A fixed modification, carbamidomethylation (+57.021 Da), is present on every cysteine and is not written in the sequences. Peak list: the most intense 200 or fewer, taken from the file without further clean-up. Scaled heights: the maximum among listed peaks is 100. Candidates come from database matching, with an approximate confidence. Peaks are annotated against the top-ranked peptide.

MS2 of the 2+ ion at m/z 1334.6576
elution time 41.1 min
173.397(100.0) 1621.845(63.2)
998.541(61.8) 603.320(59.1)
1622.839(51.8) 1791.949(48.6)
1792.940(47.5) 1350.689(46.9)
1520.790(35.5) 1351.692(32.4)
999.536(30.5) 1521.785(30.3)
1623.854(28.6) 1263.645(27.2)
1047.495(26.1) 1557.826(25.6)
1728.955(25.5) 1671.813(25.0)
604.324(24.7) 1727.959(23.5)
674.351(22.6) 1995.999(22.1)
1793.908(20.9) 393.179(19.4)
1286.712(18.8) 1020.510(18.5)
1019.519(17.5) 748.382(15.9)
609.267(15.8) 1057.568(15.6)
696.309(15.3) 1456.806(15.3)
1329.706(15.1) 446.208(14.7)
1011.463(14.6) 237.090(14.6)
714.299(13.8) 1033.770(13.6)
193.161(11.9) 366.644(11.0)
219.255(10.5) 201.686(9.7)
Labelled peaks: 237.090 (y2); 393.179 (y4); 446.208 (b5-H2O); 603.320 (y6); 604.324 (y6 M+1); 609.267 (b6-H2O); 674.351 (y7); 696.309 (b7-H2O); 714.299 (b7); 998.541 (y10); 999.536 (y10 M+1); 1047.495 (b10); 1263.645 (y13); 1350.689 (y14); 1351.692 (y14 M+1); 1520.790 (y16); 1521.785 (y16 M+1); 1621.845 (y17); 1622.839 (y17 M+1); 1623.854 (y17 M+2); 1727.959 (y19-CH4SO); 1728.955 (y19-CH4SO M+1); 1791.949 (y19); 1792.940 (y19 M+1)
Leading candidate: FAGSTYSYGITGLSGAHPLNAPIVGM(+15.99)A [90%]
Theoretical neutral mass: 2667.3003 Da
Backbone bonds with an ion: 11 of 26
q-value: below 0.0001
Precursor neutral mass: 2667.301 Da
Termini: one end was not made by the enzyme
Order not fixed by the main ion series: F1-S7, G9-I10, G12-L13, G15-H17, P18-N20, P22-I23, V24-G25, M26-A27

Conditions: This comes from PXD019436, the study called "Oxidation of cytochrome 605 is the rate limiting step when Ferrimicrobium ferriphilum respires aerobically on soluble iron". This one is from Ferrimicrobium acidiphilum DSM 19497. Recorded for this sample: run type: fraction series; strain: DSM 19497; material: cells; fraction: basic reverse phase fraction 03. Digestion of the proteins employed trypsin. Fragmentation by HCD; spectra measured on Orbitrap Fusion.